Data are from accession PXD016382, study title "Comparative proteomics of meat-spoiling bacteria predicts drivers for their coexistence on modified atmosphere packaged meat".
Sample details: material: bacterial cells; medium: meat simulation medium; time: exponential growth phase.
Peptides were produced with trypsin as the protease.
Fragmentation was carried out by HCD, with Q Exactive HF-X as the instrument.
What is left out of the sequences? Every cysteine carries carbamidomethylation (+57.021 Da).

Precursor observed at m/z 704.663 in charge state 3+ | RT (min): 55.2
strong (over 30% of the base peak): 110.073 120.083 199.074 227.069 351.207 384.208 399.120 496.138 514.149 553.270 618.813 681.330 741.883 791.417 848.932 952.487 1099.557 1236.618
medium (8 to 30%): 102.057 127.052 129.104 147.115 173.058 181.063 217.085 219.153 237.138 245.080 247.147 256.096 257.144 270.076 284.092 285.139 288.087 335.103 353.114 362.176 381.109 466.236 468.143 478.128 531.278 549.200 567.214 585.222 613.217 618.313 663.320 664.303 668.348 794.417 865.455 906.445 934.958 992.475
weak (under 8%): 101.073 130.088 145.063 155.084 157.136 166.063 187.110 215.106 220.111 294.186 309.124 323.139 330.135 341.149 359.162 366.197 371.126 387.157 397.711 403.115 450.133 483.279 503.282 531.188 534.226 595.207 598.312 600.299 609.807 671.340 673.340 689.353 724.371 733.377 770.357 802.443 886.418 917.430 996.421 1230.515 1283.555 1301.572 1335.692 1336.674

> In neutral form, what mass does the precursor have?
In daltons, 2110.967, from (m/z − 1.00728) × 3.

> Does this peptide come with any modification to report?
No, none.

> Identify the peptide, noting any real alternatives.
ENGDDVFVHFSAIGGDGFKT [90%]

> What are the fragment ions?
y(7)+ (681.330); y(8)+ (794.417); y(8)++ (397.711); y(9)+ (865.455); y(10)+ (952.487); y(11)+ (1099.557); y(12)+ (1236.618); y(12)++ (618.813); y(13)+ (1335.692); y(13)++ (668.348); y(14)++ (741.883); y(15)++ (791.417); y(16)++ (848.932); y(17)++ (906.445); y(18)++ (934.958); y(7)-H2O+ (663.320); y(7)-NH3+ (664.303); y(12)-H2O++ (609.807); y(14)-NH3++ (733.377); b(2)-NH3+ (227.069); b(3)-NH3+ (284.092); b(4)-NH3+ (399.120); b(5)-NH3+ (514.149); b(6)-NH3+ (613.217); b(9)-NH3+ (996.421); b(11)-NH3+ (1230.515); b(12)-NH3+ (1301.572); a(1)+ (102.057); internal GD-CO (145.063); internal GD (173.058); internal DV-CO (187.110); internal DV (215.106); internal VF-CO (219.153); internal VH (237.138); internal VF (247.147); internal HF-CO (257.144); internal HF (285.139); internal GDD (288.087); internal DDV (330.135); internal DVF (362.176); internal FVH (384.208); internal GDDV (387.157); internal VFVH (483.279); internal FVHF (531.278); immonium H (110.073); immonium F (120.083)

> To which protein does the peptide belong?
Cold-shock protein (MX635_05070, A0AAW8RCA1, Carnobacterium divergens), residues 21 to 40; it is shared, with other genes numbering 1.

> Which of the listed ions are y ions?
y7, y8, y9, y10, y11, y12, y13, y14, y15, y16, y17 and y18.

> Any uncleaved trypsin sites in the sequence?
After K19; 1 in total.

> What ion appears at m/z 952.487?
m/z 952.487 is assigned as y(10)+, that is, the last 10 residues (SAIGGDGFKT), charge 1+.